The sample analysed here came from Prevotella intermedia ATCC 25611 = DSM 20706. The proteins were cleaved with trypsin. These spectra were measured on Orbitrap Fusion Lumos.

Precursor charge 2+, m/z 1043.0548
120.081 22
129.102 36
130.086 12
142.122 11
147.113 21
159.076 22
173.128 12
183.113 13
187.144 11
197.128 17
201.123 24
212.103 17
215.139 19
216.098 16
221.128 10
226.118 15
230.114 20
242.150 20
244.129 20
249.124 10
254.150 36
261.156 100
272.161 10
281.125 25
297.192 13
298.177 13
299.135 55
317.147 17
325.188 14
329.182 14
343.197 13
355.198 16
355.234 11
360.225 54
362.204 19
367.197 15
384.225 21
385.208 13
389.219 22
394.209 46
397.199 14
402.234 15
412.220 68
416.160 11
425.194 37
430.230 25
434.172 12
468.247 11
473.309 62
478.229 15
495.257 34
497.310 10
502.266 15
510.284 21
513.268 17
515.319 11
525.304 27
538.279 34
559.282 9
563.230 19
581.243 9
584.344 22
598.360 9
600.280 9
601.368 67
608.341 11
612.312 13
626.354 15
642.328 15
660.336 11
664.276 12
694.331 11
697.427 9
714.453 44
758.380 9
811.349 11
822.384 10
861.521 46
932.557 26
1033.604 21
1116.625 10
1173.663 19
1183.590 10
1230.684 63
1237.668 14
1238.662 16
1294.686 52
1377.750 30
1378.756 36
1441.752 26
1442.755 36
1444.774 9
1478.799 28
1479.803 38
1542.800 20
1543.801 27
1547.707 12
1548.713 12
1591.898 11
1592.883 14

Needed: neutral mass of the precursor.
Neutral mass = 2 × (m/z − 1.00728) = 2084.095 Da.

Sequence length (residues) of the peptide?
A total of 20 residues.

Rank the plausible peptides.
- LSAGTLTFGGM(ox)TAFLQLVNK (high)

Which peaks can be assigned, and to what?
120.081 [F immonium]; 129.102 [y1-H2O]; 130.086 [y1-NH3]; 147.113 [y1]; 159.076 [int. SA]; 173.128 [a2]; 183.113 [b2-H2O]; 187.144 [int. TL-CO]; 197.128 [int. TL-H2O]; 201.123 [b2]; 212.103 [int. AGT-H2O]; 215.139 [int. TL]; 216.098 [int. SAG]; 221.128 [int. TF-CO]; 230.114 [int. AGT]; 242.150 [int. LQ]; 244.129 [y2-NH3]; 249.124 [int. TF]; 254.150 [b3-H2O]; 261.156 [y2]; 272.161 [b3]; 317.147 [int. SAGT]; 329.182 [b4]; 343.197 [y3-NH3]; 355.234 [int. LQL]; 360.225 [y3]; 389.219 [int. FLQ]; 402.234 [a5]; 412.220 [b5-H2O]; 430.230 [b5]; 473.309 [y4]; 525.304 [b6-H2O]; 584.344 [y5-NH3]; 601.368 [y5]; 626.354 [b7-H2O]; 697.427 [y6-NH3]; 714.453 [y6]; 861.521 [y7]; 932.557 [y8]; 1033.604 [y9]; 1173.663 [y11-CH4SO]; 1230.684 [y12-CH4SO]; 1237.668 [y11]; 1238.662 [y11+i]; 1294.686 [y12]; 1377.750 [y13-CH4SO]; 1378.756 [y13-CH4SO+i]; 1441.752 [y13]; 1442.755 [y13+i]; 1478.799 [y14-CH4SO]; 1479.803 [y14-CH4SO+i]; 1542.800 [y14]; 1543.801 [y14+i]